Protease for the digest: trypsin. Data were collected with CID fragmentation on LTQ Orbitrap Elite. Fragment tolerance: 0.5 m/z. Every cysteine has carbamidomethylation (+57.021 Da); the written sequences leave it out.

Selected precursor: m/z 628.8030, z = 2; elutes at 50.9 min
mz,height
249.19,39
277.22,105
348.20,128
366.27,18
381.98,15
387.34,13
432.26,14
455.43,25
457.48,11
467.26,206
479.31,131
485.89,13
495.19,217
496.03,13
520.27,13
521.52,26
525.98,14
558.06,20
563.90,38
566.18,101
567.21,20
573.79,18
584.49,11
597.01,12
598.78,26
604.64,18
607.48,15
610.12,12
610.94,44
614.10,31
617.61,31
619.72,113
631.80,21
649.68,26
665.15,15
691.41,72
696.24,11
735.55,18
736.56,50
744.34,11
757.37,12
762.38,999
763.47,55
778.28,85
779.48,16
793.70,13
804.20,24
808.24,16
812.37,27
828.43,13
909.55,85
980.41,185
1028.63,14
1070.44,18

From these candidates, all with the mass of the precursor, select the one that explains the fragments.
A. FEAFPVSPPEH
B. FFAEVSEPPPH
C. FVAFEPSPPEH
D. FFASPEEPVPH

A.

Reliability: 99%
Annotation:
mz,ion
249.19,a2
277.22,b2
348.20,b3
455.43,y8(2+)
467.26,a4
479.31,y4
495.19,b4
496.03,b4 M+1
566.18,y5
567.21,y5 M+1
619.72,p-H2O(2+)
691.41,b6
762.38,y7
763.47,y7 M+1
778.28,b7
909.55,y8
980.41,y9